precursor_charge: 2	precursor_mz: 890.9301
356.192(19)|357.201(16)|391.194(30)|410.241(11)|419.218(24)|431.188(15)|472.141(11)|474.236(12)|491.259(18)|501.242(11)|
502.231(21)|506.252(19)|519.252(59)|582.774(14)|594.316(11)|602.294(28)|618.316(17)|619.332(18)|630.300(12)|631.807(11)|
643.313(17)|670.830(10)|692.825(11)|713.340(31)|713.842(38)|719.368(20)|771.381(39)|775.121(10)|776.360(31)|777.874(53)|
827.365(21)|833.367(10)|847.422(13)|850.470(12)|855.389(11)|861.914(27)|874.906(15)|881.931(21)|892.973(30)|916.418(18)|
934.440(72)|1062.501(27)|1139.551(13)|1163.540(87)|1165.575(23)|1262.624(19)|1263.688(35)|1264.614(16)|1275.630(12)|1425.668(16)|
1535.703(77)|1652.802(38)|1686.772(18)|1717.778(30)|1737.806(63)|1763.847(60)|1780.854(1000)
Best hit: GAVQYVTQYQHSSGQK
Reliability: confident, 99%
Other contenders: n/a
Cleavages seen: 10 of 15; Observed mass: 1779.846 Da
Assignments:
y(4) 419.22
y(5) 506.25
y(6) 643.31
y(7) 771.38
y(8) 934.44
y(9) 1062.50
y(10) 1163.54
y(11) 1262.62
y(11)++ 631.81
y(12) 1425.67
y(12)++ 713.34
y(14) 1652.80
b(4) 356.19
b(5) 519.25
b(6) 618.32
b(7) 719.37
b(8) 847.42
b(11) 1275.63
y(8)-H2O 916.42
y(13)-H2O 1535.70
b(5)-H2O 501.24
b(5)-NH3 502.23
a(5) 491.26
p-H2O++ 881.93
p 1780.85
internal VQY 391.19
y(12)++ 13C 713.84

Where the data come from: Enzymatic digestion was performed using trypsin. The mass spectrometer was timsTOF Pro.